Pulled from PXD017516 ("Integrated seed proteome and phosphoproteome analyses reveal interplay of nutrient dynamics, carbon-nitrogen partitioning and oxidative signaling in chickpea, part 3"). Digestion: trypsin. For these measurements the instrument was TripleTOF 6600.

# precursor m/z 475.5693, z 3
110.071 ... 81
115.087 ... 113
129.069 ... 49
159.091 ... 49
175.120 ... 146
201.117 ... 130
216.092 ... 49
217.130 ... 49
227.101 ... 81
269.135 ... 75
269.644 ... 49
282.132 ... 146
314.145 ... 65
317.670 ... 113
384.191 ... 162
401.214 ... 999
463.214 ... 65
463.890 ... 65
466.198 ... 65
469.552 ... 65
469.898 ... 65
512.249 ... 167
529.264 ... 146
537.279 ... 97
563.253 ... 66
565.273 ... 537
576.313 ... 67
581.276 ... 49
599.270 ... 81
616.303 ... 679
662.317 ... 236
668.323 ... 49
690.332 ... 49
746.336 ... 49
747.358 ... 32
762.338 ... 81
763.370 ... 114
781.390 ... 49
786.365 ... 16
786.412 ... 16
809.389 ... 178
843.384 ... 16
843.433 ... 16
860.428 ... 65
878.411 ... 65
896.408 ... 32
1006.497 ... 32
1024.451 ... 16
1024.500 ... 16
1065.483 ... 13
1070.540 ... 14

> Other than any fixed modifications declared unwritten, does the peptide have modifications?
No, there is none to report.

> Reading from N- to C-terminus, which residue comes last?
Arginine, i.e. R.

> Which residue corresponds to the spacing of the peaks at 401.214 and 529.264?
Observed difference: 128.050. Matching residue: glutamine (Q). Residue mass: 128.059.

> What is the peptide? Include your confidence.
GAAHEVPFSQPER, 99%

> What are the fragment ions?
401.214 -> y3 | 616.303 -> y5 | 565.273 -> b6 | 662.317 -> b7 | 809.389 -> b8 | 512.249 -> y4-NH3 | 384.191 -> y3-NH3 | 175.120 -> y1 | 529.264 -> y4 | 763.370 -> y6 | 537.279 -> a6 | 599.270 -> y5-NH3 | 110.071 -> imm. H | 227.101 -> int. PE | 466.198 -> b5 | 469.898 -> parent-NH3^3 | 860.428 -> y7 | 878.411 -> b9-H2O | 746.336 -> y6-NH3 | 843.384 -> y7-NH3 | 1024.500 -> b10 | 1070.540 -> y9-H2O

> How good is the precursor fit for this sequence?
Error +1.2 ppm vs. calculated m/z 475.5688.

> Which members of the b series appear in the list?
b5, b6, b7, b8 and b10.